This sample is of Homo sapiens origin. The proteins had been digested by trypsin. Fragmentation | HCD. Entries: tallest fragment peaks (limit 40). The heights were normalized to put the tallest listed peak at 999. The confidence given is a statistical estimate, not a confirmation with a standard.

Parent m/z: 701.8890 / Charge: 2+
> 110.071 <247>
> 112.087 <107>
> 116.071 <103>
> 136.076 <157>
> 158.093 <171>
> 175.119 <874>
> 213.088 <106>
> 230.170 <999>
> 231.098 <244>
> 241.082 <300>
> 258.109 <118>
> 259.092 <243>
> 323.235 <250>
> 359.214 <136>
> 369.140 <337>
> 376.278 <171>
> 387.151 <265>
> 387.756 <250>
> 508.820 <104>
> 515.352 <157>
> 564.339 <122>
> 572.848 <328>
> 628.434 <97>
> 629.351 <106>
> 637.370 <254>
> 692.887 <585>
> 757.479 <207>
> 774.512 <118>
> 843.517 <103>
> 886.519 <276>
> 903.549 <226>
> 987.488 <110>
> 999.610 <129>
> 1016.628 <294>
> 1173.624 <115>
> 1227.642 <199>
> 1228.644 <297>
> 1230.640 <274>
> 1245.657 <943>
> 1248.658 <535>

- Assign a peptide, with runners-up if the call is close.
  EEQIEELK[TMT6plex]R, 99%

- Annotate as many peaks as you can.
  112.087 [immonium R-NH3], 158.093 [y1-NH3], 175.119 [y1], 230.170 [tag ion], 231.098 [a2], 241.082 [b2-H2O], 258.109 [EQ internal], 259.092 [b2], 369.140 [b3-H2O], 387.151 [b3], 387.756 [y4²⁺], 508.820 [y6²⁺], 515.352 [y2-NH3], 564.339 [y7-NH3²⁺], 572.848 [y7²⁺], 628.434 [y3-NH3], 637.370 [y8²⁺], 692.887 [precursor-H2O²⁺], 757.479 [y4-NH3], 774.512 [y4], 886.519 [y5-NH3], 903.549 [y5], 999.610 [y6-NH3], 1016.628 [y6], 1228.644 [b8]

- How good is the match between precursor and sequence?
  m/z (calc) = 701.8906; error = -2.3 ppm.

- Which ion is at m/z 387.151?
  At m/z 387.151 the ion is b3, which denotes the first 3 residues (EEQ), charge 1+.

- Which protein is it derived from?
  Thyroid receptor-interacting protein 11 (TRIP11, Q15643), residues 1744 to 1752.